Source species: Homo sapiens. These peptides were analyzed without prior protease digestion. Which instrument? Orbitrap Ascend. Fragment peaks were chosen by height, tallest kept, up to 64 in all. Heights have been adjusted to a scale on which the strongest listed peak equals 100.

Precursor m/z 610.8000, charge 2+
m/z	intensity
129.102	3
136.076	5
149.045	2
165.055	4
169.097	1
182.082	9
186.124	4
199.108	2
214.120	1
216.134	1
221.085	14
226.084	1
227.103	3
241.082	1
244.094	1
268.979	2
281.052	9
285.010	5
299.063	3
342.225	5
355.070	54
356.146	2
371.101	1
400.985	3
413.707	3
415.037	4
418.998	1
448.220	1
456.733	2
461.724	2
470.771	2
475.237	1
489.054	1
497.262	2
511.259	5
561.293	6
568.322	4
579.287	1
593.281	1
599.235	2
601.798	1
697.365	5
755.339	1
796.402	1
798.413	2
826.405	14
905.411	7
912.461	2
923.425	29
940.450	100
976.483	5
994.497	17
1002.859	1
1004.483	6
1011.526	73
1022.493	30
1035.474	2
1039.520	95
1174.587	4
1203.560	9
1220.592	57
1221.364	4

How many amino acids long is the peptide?
10 amino acid residues.

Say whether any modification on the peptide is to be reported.
No modification to report.

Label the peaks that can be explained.
182.082 -> y1+ +Y | 1035.474 -> y8+ | 186.124 -> b2+ +GK | 342.225 -> b3+ +R | 568.322 -> b5+ +PE | 697.365 -> b6+ +E | 826.405 -> b7+ +E | 413.707 -> b7++ | 940.450 -> b8+ +N | 1039.520 -> b9+ +V | 169.097 -> b2-NH3+ | 923.425 -> b8-NH3+ | 461.724 -> b8-H2O++ | 1022.493 -> b9-NH3+ | 511.259 -> b9-H2O++ | 798.413 -> a7+ | 912.461 -> a8+ | 1011.526 -> a9+ | 601.798 -> parent-H2O++ | 1220.592 -> parent+ | 199.108 -> int. PE-CO | 214.120 -> int. NV | 226.084 -> int. EN-H2O | 227.103 -> int. PE | 244.094 -> int. EN | 356.146 -> int. PEE | 599.235 -> int. PEEEN | 136.076 -> immonium Y

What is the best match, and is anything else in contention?
GKRPEEENVY (99%)

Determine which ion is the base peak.
That's b8+ at m/z 940.450, in other words the first 8 residues (GKRPEEEN), charge 1+.

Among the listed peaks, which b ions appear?
b2, b3, b5, b6, b7, b8 and b9.